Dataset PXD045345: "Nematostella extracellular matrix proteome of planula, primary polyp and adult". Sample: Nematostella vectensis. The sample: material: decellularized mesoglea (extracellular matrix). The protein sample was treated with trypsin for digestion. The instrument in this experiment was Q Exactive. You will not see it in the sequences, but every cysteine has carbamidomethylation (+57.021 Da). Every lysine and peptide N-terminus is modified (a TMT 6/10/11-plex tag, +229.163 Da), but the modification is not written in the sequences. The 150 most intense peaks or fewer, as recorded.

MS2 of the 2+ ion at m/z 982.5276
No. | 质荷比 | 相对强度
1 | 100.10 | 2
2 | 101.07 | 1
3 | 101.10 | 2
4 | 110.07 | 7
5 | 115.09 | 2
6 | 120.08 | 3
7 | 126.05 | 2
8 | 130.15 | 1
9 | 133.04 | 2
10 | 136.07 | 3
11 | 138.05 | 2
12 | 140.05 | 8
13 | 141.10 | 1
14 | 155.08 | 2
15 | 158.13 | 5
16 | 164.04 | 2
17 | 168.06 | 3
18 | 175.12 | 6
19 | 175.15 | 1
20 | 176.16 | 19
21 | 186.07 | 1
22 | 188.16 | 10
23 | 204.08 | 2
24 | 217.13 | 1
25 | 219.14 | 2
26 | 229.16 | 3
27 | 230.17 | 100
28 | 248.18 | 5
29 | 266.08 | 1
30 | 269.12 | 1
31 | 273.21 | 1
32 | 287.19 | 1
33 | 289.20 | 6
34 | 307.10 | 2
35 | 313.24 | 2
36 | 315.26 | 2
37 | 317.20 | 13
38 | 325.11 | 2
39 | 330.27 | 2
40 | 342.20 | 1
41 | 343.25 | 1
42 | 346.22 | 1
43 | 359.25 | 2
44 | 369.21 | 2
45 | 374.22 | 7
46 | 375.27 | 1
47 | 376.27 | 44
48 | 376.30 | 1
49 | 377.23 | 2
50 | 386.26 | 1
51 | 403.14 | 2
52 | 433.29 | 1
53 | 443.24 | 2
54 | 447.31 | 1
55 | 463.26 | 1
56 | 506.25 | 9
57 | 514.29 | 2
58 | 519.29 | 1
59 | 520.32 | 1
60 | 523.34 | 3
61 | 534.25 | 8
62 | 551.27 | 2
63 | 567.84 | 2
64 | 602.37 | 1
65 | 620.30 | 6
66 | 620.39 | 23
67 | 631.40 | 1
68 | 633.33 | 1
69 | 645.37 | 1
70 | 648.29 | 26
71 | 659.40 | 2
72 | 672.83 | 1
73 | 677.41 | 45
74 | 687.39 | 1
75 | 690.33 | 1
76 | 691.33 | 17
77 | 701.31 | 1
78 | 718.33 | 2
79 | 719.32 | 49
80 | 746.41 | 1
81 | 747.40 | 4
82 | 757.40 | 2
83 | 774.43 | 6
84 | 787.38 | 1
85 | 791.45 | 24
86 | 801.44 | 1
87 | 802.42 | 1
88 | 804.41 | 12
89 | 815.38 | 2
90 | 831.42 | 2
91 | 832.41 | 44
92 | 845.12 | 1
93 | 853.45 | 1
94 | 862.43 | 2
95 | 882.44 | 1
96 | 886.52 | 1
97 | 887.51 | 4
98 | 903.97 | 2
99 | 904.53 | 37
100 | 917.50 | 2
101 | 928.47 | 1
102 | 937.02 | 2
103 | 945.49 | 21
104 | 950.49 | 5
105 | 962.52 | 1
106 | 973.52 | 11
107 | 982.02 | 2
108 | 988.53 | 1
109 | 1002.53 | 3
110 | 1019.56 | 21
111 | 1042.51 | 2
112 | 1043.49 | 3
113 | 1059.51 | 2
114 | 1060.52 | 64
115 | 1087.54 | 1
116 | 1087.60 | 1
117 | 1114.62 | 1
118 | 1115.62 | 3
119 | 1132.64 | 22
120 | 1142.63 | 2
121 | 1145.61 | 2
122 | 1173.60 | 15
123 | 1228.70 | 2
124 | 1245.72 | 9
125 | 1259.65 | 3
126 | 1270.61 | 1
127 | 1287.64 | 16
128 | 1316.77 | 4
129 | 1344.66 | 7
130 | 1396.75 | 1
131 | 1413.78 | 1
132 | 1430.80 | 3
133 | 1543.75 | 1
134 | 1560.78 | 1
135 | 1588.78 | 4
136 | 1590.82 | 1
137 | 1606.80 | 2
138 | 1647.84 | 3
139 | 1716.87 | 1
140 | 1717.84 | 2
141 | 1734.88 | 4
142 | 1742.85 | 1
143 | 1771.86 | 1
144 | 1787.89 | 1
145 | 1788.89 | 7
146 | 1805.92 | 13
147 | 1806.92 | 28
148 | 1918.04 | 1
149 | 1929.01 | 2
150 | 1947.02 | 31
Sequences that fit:
* SGCNAIIDLNGPFK - 0.99
Calculated monoisotopic mass: 1963.0603 Da; Precursor error: -10.0 ppm; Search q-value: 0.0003; Measured neutral mass: 1963.041 Da; Stretches of unproven order: none
Peak identities: 230.17 = tag ion, 1060.52 = b8, 719.32 = b5, 677.41 = y4, 376.27 = y1, 832.41 = b6, 904.53 = y6, 648.29 = b4, 791.45 = y5, 620.39 = y3, 1132.64 = y8, 1019.56 = y7, 945.49 = b7, 691.33 = a5, 1287.64 = b10, 1173.60 = b9, 317.20 = b1, 804.41 = a6, 973.52 = precursor-H2O 2+, 1245.72 = y9, 506.25 = a3, 534.25 = b3, 374.22 = b2, 1344.66 = b11, 289.20 = a1, 774.43 = y5-NH3, 620.30 = a4, 1316.77 = y10, 887.51 = y6-NH3, 1588.78 = b13, 1043.49 = b8-NH3, 1115.62 = y8-NH3, 120.08 = imm. F, 523.34 = y2, 1647.84 = y13, 1002.53 = y7-NH3, 1259.65 = a10, 1430.80 = y11, 1228.70 = y9-NH3, 659.40 = y4-H2O, 917.50 = a7, 1145.61 = a9, 403.14 = internal GCNA, 359.25 = y1-NH3, 815.38 = b6-NH3, 155.08 = internal GP, 1042.51 = b8-H2O, 133.04 = imm. C(cam), 701.31 = b5-H2O, 346.22 = a2, 1413.78 = y11-NH3, 1560.78 = a13, 342.20 = internal IID, 928.47 = b7-NH3, 1270.61 = b10-NH3, 269.12 = internal NGP, 602.37 = y3-H2O